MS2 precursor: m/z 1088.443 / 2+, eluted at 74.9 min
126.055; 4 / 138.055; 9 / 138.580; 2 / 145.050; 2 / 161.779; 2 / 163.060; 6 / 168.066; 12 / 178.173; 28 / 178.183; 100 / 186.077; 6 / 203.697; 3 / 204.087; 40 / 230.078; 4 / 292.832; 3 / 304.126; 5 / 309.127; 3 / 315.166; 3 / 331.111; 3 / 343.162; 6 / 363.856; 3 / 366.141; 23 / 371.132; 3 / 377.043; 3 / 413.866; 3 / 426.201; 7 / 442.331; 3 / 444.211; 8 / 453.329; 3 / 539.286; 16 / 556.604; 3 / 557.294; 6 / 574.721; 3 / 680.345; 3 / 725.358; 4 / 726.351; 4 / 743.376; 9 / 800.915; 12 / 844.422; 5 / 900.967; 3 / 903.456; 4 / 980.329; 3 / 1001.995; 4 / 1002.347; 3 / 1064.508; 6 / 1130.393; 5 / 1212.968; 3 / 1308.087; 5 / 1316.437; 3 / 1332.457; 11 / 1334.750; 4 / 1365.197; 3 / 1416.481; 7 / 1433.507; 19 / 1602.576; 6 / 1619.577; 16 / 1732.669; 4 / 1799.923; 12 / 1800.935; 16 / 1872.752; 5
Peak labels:
y3 +GNN	304.126
y10	1002.347
y11 +Q	1130.393
y13 +SD	1332.457
y14 +T	1433.507
y15 +W	1619.577
y16 +L	1732.669
b2 +DN	230.078
b3 +L	343.162
b4 +T	444.211
b5 +L	557.294
b6 +W	743.376
b7 +T	844.422
b17	1872.752
y14-17	1416.481
y15-17	1602.576
b4-18	426.201
b5-18	539.286
b6-18	725.358
b6-17	726.351
a3	315.166
Plausible peptides:
#1 DNLTLWTSDQQD[Dehydrated]DDGGEGNN: outside chance, 10%
#2 DNLTLWTSDQQDD[Dehydrated]DGGEGNN: outside chance, 10%
#3 DNLTLWTSDQQDDD[Dehydrated]GGEGNN: outside chance, 10%
#4 DNLTLWTSD[Dehydrated]QQDDDGGEGNN: outside chance, 5%
#5 something else: favoured, 65%
Measured neutral mass: 2174.871 Da

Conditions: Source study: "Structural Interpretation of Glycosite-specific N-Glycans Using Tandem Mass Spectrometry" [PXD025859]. The sample: organism: Mus musculus; material: brain; treatment: fucosidase. The digestion used trypsin. MS2 spectra: HCD, acquired on Orbitrap Fusion Lumos.